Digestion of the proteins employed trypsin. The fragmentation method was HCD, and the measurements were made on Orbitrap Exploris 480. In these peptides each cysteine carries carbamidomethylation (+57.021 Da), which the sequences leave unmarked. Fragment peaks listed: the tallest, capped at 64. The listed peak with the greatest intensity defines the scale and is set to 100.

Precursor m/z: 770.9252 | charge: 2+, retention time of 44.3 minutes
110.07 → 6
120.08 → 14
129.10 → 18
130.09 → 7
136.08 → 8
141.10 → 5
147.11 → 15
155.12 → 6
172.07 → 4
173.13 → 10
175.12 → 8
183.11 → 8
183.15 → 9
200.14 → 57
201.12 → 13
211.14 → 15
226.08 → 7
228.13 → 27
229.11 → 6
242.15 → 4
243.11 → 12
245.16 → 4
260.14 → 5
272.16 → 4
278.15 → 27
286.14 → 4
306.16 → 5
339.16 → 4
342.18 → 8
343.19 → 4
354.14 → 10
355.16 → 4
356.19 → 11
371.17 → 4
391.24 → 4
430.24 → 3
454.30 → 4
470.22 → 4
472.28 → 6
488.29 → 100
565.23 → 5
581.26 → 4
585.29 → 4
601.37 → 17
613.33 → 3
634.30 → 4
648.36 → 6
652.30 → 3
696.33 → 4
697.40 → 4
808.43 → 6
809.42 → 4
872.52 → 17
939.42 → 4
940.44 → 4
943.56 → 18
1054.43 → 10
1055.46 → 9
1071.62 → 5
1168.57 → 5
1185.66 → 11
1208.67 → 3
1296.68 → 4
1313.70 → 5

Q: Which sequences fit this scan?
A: NIQNQATGIIPIMK 0.99

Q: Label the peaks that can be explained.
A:
129.10,y1-H2O
130.09,y1-NH3
147.11,y1
183.15,internal IP-CO
200.14,a2
211.14,internal IP
228.13,b2
242.15,internal IQ
243.11,internal QN
260.14,y2-H2O
278.15,y2
339.16,b3-NH3
342.18,internal PIM
343.19,internal ATGI
356.19,b3
371.17,internal QNQ
391.24,y3
488.29,y4
581.26,b5-NH3
601.37,y5
648.36,y12-H2O++
652.30,b6-NH3
872.52,y8
943.56,y9
1071.62,y10
1185.66,y11

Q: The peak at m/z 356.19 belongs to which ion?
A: You are looking at b3 at m/z 356.19, which corresponds to the first 3 residues (NIQ), charge 1+.

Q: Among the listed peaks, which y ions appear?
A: y1, y2, y3, y4, y5, y8, y9, y10 and y11.

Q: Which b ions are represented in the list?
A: b2 and b3.

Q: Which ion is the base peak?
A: You are looking at y4 at m/z 488.29, which corresponds to the last 4 residues (PIMK), charge 1+.